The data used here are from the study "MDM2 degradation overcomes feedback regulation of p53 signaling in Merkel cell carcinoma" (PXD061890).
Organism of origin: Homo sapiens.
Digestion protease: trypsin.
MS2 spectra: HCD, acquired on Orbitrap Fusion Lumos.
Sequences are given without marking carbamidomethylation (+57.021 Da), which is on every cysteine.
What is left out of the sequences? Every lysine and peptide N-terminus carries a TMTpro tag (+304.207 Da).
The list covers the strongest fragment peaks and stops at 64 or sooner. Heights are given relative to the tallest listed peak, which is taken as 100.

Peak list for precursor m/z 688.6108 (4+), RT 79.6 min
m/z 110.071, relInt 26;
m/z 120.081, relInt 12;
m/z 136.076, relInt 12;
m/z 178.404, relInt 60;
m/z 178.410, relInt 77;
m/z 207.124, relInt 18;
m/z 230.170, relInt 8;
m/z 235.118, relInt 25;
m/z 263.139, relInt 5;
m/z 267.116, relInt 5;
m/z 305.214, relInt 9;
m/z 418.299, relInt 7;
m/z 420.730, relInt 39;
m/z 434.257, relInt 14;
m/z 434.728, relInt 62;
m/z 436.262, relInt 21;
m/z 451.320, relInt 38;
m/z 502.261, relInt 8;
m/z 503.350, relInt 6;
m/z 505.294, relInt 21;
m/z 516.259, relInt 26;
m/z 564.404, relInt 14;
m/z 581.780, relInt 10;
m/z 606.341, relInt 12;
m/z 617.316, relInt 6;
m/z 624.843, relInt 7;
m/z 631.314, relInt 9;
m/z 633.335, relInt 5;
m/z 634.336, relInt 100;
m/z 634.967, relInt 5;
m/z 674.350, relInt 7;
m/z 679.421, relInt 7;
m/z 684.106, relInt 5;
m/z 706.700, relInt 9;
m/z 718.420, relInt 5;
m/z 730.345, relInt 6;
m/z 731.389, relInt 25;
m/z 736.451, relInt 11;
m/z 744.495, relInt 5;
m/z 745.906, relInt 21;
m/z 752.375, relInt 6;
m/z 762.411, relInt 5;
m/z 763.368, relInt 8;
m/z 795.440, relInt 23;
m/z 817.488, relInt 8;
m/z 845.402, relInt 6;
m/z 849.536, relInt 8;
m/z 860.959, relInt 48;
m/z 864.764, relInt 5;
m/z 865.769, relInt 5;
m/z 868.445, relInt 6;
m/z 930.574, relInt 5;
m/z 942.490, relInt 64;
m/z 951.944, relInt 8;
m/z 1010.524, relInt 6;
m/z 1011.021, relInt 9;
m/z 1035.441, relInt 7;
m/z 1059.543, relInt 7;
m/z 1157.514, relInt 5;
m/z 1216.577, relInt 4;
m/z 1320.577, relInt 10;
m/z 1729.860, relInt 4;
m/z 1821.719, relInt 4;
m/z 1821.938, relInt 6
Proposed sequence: EAEPHYMVLEYVDLGDLK, carrying a sodium ion in place of a proton (+21.982 Da) at an undetermined site
Match probability: 0.90
Runners-up: none in contention
Taxon: Homo sapiens
Precursor neutral mass: 2750.414 Da
Peak annotations: y1 = 451.320, y2 = 564.404, y4 = 736.451, y5 = 849.536, y8 2+ = 624.843, y10 2+ = 745.906, y11 2+ = 795.440, y12 2+ = 860.959, y13 2+ = 942.490, y14 2+ = 1011.021, y14 3+ = 674.350, y15 2+ = 1059.543, y15 3+ = 706.700, b1 = 434.257, b2 = 505.294, b3 = 634.336, b4 = 731.389, b5 = 868.445, b5 2+ = 434.728, b6 2+ = 516.259, b7 2+ = 581.780, b8 2+ = 631.314, b10 2+ = 752.375, b13 2+ = 951.944, a3 = 606.341, precursor-H2O 4+ = 684.106, int PH-CO = 207.124, int PH = 235.118, int YV = 263.139, imm(H) = 110.071, imm(Y) = 136.076, tag ion = 305.214